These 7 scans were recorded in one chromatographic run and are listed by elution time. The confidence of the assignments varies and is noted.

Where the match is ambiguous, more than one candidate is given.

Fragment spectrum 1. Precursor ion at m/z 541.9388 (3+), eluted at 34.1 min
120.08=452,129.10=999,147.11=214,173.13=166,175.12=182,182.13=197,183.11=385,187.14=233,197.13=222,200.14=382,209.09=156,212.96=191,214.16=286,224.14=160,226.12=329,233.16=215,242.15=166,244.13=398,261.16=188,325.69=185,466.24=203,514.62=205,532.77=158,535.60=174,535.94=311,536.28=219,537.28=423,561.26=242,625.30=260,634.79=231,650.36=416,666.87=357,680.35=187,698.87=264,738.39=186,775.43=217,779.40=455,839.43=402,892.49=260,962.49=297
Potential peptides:
* QLIFSTEDNGKENK selected as M+1 (confidence 0.85)
* something unlisted (confidence 0.15)
Modified residues: none | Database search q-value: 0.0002
Interpreted peaks:
147.11 → y1
261.16 → y2
561.26 → y10(2+)
634.79 → y11(2+)
242.15 → b2
129.10 → y1-18
244.13 → y2-17
224.14 → b2-18
214.16 → a2
535.60 → precursor-18(3+)
535.94 → precursor-17(3+)
120.08 → imm(F)

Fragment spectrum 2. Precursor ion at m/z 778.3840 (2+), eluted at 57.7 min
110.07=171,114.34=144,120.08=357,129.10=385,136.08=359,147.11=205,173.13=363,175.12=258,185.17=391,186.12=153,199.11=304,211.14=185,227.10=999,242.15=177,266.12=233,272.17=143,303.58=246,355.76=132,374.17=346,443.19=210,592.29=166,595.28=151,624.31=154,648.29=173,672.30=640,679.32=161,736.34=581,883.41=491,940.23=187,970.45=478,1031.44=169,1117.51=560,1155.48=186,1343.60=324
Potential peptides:
* LVPEFSFGSGSC(pam)VR (confidence 0.99)
Modified residues: propionamide on C12 | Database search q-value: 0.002
Interpreted peaks:
175.12 → y1
592.29 → y5
679.32 → y6
736.34 → y7
883.41 → y8
970.45 → y9
1117.51 → y10
1343.60 → y12
672.30 → y12(2+)
185.17 → a2
199.11 → internal-PE-28
227.10 → internal-PE
374.17 → internal-PEF
120.08 → imm(F)

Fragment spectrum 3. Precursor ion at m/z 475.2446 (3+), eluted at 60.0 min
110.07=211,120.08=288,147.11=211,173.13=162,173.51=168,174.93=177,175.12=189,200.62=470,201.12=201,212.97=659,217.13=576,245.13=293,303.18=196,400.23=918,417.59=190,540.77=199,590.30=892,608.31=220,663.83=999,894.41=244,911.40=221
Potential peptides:
* PFVELDTSLPAGR and a sodium ion in place of a proton (+21.982 Da), position not fixed by the fragments (confidence 0.90)
Interpreted peaks:
175.12 → y1
303.18 → y3
400.23 → y4
200.62 → y4(2+)
540.77 → y10(2+)
590.30 → y11(2+)
663.83 → y12(2+)
245.13 → b2
608.31 → b5
911.40 → b8
217.13 → a2
173.13 → internal-SL-28
201.12 → internal-SL
120.08 → imm(F)

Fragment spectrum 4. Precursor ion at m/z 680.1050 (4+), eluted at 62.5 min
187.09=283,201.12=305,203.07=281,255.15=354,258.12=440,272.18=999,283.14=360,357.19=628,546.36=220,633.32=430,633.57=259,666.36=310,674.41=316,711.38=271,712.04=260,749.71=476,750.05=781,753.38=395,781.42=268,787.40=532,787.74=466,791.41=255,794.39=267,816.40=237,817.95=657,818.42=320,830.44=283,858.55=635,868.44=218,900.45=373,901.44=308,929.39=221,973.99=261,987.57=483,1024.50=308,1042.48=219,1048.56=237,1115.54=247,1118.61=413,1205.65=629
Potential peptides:
* VAWIN(deam)GKQEEGANLSMEALQASLKK selected as M+1 (confidence 0.80)
* VAWINGKQEEGAN(deam)LSMEALQASLKK selected as M+1 (confidence 0.05)
Interpreted peaks (best match):
546.36 → y5
674.41 → y6
858.55 → y8
987.57 → y9
1118.61 → y10
1205.65 → y11
973.99 → y18(2+)
711.38 → y20(3+)
749.71 → y21(3+)
787.40 → y22(3+)
357.19 → b3
901.44 → y17-17(2+)
1115.54 → y21-17(2+)
753.38 → b7-17
750.05 → y21(3+)+i

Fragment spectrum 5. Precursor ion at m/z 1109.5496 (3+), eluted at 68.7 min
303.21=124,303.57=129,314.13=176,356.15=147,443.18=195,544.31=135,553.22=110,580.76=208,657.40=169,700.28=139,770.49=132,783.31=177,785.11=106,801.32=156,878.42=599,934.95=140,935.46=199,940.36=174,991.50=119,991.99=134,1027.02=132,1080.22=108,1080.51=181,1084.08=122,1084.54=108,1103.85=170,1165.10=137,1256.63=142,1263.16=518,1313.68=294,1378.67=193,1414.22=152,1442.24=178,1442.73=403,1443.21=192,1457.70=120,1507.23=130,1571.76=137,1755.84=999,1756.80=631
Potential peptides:
* SPEEGAETPVYLALLPSDAEGPHGEFISEKR selected as M+1 (confidence 0.90)
Modified residues: none | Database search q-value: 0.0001
Interpreted peaks:
303.21 → y2
1256.63 → y11
1571.76 → y14
1755.84 → y16
878.42 → y16(2+)
934.95 → y17(2+)
991.50 → y18(2+)
1027.02 → y19(2+)
1165.10 → y21(2+)
1263.16 → y23(2+)
1313.68 → y24(2+)
1442.24 → y27(2+)
314.13 → b3
443.18 → b4
700.28 → b7
801.32 → b8
1457.70 → b14
1084.54 → y9-18
553.22 → b6-18
783.31 → b8-18
356.15 → internal-PEE
544.31 → internal-PVYLA
657.40 → internal-PVYLAL
935.46 → y17(2+)+i

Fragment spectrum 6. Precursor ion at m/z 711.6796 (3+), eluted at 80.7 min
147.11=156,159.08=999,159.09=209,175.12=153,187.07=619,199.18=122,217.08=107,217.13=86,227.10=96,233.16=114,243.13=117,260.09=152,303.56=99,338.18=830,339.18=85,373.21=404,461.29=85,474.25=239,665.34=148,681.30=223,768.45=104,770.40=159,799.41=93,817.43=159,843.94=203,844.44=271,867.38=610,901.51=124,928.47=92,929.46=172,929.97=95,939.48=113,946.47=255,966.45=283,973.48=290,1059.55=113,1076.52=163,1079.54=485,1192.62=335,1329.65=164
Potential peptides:
* DASGDFPLHLLVWNNDYR selected as M+1 (confidence 0.99)
Modified residues: none | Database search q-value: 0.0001
Interpreted peaks:
175.12 → y1
338.18 → y2
681.30 → y5
867.38 → y6
966.45 → y7
1079.54 → y8
1192.62 → y9
1329.65 → y10
665.34 → y10(2+)
770.40 → y12(2+)
843.94 → y13(2+)
929.97 → y15(2+)
973.48 → y16(2+)
187.07 → b2
159.08 → a2
260.09 → internal-SGD
461.29 → internal-PLHL
159.09 → imm(W)
844.44 → y13(2+)+i

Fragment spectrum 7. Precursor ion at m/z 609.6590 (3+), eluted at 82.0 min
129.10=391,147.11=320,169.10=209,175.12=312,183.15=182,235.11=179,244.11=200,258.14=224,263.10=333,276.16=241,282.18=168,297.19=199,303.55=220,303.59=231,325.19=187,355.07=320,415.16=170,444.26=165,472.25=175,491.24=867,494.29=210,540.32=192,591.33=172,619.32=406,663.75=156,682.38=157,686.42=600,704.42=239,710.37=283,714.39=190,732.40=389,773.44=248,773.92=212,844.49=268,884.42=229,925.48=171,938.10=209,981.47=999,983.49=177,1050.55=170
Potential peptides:
* GPGLFFILPC(pam)TDSFIK selected as M+1 (confidence 0.99)
Modified residues: propionamide on C10 | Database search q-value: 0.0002
Interpreted peaks:
147.11 → y1
494.29 → y4
710.37 → y6
884.42 → y7
981.47 → y8
491.24 → y8(2+)
325.19 → b4
472.25 → b5
619.32 → b6
732.40 → b7
129.10 → y1-18
714.39 → b7-18
297.19 → a4
591.33 → a6
704.42 → a7

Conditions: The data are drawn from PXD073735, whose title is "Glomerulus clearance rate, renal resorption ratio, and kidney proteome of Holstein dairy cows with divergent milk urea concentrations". Sample species: Bos taurus. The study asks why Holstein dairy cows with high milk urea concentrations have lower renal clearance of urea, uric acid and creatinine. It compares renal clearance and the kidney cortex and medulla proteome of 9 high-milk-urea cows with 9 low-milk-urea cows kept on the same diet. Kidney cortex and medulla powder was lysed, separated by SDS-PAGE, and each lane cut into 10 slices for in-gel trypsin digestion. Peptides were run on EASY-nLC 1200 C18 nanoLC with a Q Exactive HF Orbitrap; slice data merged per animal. The sample: strain: German Holstein; material: kidney cortex and medulla; medium: total mixed ration, 15% crude protein. Cleaved with trypsin. Tandem mass spectra were obtained on Q Exactive HF.